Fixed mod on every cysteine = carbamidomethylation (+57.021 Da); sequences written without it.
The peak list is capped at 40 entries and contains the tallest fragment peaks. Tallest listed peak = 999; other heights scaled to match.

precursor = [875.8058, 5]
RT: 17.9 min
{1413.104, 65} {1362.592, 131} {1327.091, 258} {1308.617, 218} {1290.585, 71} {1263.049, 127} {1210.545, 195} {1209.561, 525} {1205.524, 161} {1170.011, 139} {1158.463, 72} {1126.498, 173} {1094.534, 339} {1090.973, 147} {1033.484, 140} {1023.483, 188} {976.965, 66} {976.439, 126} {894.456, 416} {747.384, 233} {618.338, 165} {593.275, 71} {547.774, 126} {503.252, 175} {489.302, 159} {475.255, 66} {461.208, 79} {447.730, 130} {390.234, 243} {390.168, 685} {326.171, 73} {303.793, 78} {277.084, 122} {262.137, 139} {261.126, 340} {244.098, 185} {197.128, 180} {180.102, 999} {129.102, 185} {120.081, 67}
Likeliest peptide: LM(+15.99)EIAQQQHAQQQTAGADASAN(+0.98)NAKDDDVVDAEFEEVKDK (prob. 0.65); LM(+15.99)EIAQQQHAQQQTAGADASANN(+0.98)AKDDDVVDAEFEEVKDK (prob. 0.25)
Localization is not certain.
Observed mass: 4373.993 Da
Ions assigned, taking the likeliest candidate:
262.137: y2
390.234: y3
489.302: y4
618.338: y5
747.384: y6
894.456: y7
447.730: y7^2
1023.483: y8
1094.534: y9
547.774: y9^2
1209.561: y10
1308.617: y11
1033.484: y18^2
1126.498: y20^2
1170.011: y21^2
1205.524: y22^2
1263.049: y23^2
1327.091: y25^2
1362.592: y26^2
261.126: b2
390.168: b3
503.252: b4
129.102: y1-H2O
197.128: b2-CH4SO
326.171: b3-CH4SO
475.255: a4
277.084: internal-M(+15.99)E
120.081: immonium F

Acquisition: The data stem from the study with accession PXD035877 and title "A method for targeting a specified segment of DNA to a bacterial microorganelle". Taxonomy: Escherichia coli. The digestion used trypsin. The data were collected using HCD fragmentation.